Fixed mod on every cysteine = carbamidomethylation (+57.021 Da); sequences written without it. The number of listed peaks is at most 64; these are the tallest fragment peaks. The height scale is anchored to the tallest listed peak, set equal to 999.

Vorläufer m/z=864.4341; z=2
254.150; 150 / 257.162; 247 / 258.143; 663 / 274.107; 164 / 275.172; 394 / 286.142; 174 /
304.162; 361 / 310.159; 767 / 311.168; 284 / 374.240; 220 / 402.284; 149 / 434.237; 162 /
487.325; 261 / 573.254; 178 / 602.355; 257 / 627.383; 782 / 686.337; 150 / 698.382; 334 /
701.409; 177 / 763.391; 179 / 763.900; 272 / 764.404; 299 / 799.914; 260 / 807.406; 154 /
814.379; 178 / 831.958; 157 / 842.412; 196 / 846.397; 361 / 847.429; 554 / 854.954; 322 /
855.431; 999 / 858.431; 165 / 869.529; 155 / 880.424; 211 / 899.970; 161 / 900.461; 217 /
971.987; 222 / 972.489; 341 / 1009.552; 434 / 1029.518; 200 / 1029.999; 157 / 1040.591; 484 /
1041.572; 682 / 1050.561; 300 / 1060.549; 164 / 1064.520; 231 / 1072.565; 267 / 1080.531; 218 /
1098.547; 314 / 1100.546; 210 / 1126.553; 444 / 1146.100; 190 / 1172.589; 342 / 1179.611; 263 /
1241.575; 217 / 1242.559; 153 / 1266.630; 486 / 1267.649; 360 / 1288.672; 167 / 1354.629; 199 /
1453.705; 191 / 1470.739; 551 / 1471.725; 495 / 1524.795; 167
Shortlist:
1) EKGFSEWYVDLVQK (99%)
Mods: none
Molecular formula: C81H118N18O24
Monoisotopic mass: 1726.8566 Da
Share of listed intensity explained: 29%
Backbone bonds with an ion: 10 of 13
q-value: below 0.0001
Taxon: Myxococcus xanthus
Stretches of unproven order: G3-F4, W7-Y8, Q13-K14
What each peak is: y2-H2O+ 257.162 | b2+ 258.143 | y2+ 275.172 | y3+ 374.240 | y4+ 487.325 | y5+ 602.355 | y6+ 701.409 | y13++ 799.914 | parent-H2O++ 855.431 | y8+ 1050.561 | y9+ 1179.611 | y10+ 1266.630 | b11+ 1354.629 | b12+ 1453.705 | y12+ 1470.739

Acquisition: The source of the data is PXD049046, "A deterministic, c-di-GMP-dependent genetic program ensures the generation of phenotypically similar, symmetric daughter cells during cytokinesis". The origin of the sample is Myxococcus xanthus. Sample details: material: cells; treatment: biotin 100 µM and cephalexin 35 µg/ml; time: 4 h; medium: 1% CTT liquid medium; extract: streptavidin enrichment of biotinylated proteins, on-bead tryptic digest. Proteolytic enzyme: trypsin. These are HCD spectra acquired on Orbitrap Exploris 480.